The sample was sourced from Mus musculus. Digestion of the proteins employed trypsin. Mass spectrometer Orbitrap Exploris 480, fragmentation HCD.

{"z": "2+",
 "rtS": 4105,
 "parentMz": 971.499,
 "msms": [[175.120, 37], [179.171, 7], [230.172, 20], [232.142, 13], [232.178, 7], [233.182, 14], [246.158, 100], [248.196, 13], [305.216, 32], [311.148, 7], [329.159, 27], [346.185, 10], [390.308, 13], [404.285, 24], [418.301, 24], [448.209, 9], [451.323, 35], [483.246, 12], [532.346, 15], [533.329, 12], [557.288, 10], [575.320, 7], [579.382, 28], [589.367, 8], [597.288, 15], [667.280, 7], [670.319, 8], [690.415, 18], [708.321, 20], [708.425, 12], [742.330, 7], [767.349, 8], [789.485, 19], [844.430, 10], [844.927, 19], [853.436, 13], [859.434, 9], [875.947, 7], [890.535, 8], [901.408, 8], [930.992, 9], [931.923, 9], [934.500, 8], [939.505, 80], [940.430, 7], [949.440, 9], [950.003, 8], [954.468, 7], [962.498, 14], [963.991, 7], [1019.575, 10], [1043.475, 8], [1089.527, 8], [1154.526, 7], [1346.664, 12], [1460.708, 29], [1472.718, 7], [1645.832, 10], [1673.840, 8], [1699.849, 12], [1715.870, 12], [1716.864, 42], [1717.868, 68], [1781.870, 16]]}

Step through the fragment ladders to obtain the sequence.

Precursor m/z = 971.499, charge = 2+, neutral mass = 1940.983 Da.

Take water plus a proton (19.018) as the start and read the y series from the C-terminus:
y1 175.120: +156.102 = R
y2 246.158: +71.038 = A
y(n) 575.320: +329.162 = a stretch of undetermined residues
Subtracting the last y ion from MH+: 1366.67 = a stretch of undetermined residues

In the b series, reading runs from the N-terminus and begins at a proton (1.007):
b1 418.301: +417.294 = L/I with the terminal +304.21
b2 532.346: +114.045 = N
b3 589.367: +57.021 = G
b4 690.415: +101.048 = T
b5 789.485: +99.070 = V
b6 890.535: +101.050 = T
b7 1019.575: +129.040 = E

b 1019.575 plus y 575.320 differs from the neutral mass plus two protons by 348.10 = a stretch of undetermined residues

Putting the steps together: [TMTpro]-LNGTVTE<348.10><329.162>AR. This is not a full sequence. Any L could be I.

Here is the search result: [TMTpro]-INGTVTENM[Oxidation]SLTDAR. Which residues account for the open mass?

Gap 348.10 -> NM[Oxidation]S (348.110)
Gap 329.162 -> LTD (329.159)
Peptide mass: 1940.980 Da (calculated).

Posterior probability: 90%
Ions assigned: [(175.120, "y1"), (246.158, "y2"), (575.320, "y5"), (418.301, "b1"), (532.346, "b2"), (589.367, "b3"), (690.415, "b4"), (789.485, "b5"), (890.535, "b6"), (1019.575, "b7"), (859.434, "y8-CH4SO"), (1089.527, "y10-CH4SO"), (1346.664, "y13-CH4SO"), (1460.708, "y14-CH4SO"), (390.308, "a1"), (939.505, "precursor-CH4SO^2"), (962.498, "precursor-H2O^2"), (305.216, "intact tag")]